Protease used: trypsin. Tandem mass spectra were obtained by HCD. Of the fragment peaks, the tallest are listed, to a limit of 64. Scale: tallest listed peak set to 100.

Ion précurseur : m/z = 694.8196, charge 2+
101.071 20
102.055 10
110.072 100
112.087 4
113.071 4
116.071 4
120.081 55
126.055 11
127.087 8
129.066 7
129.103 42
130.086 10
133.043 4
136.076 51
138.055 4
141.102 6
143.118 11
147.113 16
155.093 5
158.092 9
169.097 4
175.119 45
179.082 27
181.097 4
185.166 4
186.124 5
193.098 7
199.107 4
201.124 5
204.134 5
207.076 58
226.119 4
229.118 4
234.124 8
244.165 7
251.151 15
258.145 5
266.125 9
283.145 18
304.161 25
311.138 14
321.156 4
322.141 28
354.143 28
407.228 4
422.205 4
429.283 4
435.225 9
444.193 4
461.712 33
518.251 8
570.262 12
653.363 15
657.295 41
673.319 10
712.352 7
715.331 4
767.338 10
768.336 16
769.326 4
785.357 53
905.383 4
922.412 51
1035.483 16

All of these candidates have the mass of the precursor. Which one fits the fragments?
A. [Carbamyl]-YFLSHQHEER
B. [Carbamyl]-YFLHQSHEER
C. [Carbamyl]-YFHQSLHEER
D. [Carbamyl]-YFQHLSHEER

Answer: B
Matched fragment ions of the b and y series: 9 for A, 11 for B, 7 for C and 8 for D.

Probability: 0.99
Fragment ions: 175.119: y1; 304.161: y2; 570.262: y4; 657.295: y5; 785.357: y6; 922.412: y7; 461.712: y7++; 1035.483: y8; 518.251: y8++; 207.076: b1; 354.143: b2; 158.092: y1-NH3; 767.338: y6-H2O; 768.336: y6-NH3; 905.383: y7-NH3; 179.082: a1; 251.151: internal LH; 266.125: internal HQ; 101.071: imm. Q; 102.055: imm. E; 110.072: imm. H; 112.087: imm. R-NH3; 120.081: imm. F; 136.076: imm. Y